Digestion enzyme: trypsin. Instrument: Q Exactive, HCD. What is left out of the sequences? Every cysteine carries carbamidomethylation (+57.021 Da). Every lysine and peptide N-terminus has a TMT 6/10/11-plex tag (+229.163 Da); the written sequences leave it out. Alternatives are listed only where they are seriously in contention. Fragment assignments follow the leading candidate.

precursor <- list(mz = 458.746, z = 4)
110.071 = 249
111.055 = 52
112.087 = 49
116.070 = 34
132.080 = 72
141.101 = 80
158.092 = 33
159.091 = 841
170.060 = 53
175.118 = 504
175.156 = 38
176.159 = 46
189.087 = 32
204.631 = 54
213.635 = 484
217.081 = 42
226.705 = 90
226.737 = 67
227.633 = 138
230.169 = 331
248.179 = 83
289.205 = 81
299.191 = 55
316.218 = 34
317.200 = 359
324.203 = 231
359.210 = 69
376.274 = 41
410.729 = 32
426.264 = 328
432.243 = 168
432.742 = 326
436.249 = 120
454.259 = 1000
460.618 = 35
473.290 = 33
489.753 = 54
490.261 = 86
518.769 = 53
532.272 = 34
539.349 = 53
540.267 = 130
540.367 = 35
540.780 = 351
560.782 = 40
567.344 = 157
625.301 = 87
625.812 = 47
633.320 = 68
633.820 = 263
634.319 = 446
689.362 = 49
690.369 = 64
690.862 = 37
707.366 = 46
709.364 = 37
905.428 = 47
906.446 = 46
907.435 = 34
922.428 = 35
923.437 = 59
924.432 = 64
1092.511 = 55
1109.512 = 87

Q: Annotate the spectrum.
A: b2 454.26, immonium W 159.09, y1 175.12, b1 317.20, tag ion 230.17, a2 426.26, immonium H 110.07, y3++ 324.20, y5++ 432.24, b3 567.34, b2++ 227.63, b2-H2O 436.25, a1 289.21, y8++ 633.32, y6++ 489.75, a3 539.35, immonium R-NH3 112.09, int. DTDK 689.36, int. TD 217.08, int. DK 473.29, y1-NH3 158.09, int. TD-CO 189.09

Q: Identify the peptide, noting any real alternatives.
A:
- SHIWTDTDKDR - 99%